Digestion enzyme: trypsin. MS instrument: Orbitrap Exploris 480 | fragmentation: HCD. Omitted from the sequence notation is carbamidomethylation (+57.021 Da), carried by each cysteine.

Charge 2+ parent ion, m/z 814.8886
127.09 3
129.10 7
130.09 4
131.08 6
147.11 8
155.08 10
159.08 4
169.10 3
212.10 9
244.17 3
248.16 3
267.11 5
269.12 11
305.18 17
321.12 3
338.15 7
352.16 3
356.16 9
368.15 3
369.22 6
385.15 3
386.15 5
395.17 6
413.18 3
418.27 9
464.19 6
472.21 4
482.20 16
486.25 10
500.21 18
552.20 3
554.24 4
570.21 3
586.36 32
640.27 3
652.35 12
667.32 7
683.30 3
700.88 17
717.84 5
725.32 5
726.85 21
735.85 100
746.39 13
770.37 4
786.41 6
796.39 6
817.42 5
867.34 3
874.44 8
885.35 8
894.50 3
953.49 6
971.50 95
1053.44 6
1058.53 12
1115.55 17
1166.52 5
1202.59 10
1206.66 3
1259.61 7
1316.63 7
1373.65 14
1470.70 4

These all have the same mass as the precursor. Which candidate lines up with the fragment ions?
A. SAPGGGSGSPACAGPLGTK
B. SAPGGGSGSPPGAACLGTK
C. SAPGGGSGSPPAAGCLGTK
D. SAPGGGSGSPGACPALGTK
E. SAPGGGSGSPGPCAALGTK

Candidate D, SAPGGGSGSPGACPALGTK.

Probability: 0.99
Marked peaks:
y17++ 735.85
y10 971.50
y6 586.36
y17-H2O++ 726.85
y3 305.18
y12 1115.55
y16 1373.65
y7 746.39
y11 1058.53
PGGG internal 269.12
y13 1202.59
PG internal 155.08
y10++ 486.25
PGG internal 212.10
PGGGS internal 356.16
y4 418.27
y9 874.44
y1 147.11
y15 1316.63
y1-H2O 129.10
y14 1259.61
a2 131.08
y10-H2O 953.49
PGAC internal 386.15
y8 817.42
y17 1470.70
PGACPA internal 554.24
y1-NH3 130.09
b2 159.08
y2 248.16
b9-H2O 640.27
PG-CO internal 127.09
PGGGSG internal 413.18
b5-H2O 352.16
AP internal 169.10